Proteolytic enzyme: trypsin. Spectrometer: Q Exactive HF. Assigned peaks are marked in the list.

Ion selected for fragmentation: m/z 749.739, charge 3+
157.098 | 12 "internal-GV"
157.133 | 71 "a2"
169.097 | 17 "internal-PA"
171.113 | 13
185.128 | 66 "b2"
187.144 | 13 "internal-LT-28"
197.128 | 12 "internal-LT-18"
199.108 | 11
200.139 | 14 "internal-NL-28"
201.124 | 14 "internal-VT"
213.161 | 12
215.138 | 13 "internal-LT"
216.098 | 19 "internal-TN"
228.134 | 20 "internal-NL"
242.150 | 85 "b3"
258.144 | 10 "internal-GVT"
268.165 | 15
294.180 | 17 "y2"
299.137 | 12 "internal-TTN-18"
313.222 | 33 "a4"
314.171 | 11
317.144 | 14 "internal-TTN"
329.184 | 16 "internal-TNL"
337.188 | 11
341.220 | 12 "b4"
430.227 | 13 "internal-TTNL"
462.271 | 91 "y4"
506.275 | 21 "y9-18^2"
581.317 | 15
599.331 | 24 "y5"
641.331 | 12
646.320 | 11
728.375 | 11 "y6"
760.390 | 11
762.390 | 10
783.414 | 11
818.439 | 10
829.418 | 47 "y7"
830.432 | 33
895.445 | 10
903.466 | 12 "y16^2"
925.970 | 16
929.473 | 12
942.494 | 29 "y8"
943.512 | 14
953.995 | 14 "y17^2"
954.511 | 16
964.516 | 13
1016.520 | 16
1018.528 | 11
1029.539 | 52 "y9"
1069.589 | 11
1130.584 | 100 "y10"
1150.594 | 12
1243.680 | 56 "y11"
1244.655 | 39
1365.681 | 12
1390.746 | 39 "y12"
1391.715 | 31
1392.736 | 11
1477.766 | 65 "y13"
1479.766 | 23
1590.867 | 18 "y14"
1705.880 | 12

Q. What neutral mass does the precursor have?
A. Subtract 1.00728 from the m/z and multiply the result by 3: 2246.195 Da.

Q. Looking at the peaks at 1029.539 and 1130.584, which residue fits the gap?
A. Gap: 101.045 | Match: threonine (T) | Residue mass: 101.048

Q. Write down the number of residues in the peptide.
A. 21 residues in total.

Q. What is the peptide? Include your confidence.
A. IAGVTTNLSFLTSLTEHPAFK - confident, 99%

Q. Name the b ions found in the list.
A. b2, b3 and b4.

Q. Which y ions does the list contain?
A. y2, y4, y5, y6, y7, y8, y9, y10, y11, y12, y13, y14, y16 and y17.

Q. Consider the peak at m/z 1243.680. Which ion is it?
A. Ion: y11. m/z: 1243.680. Corresponds to the last 11 residues (LTSLTEHPAFK), charge 1+.

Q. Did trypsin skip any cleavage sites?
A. Missed sites: 0.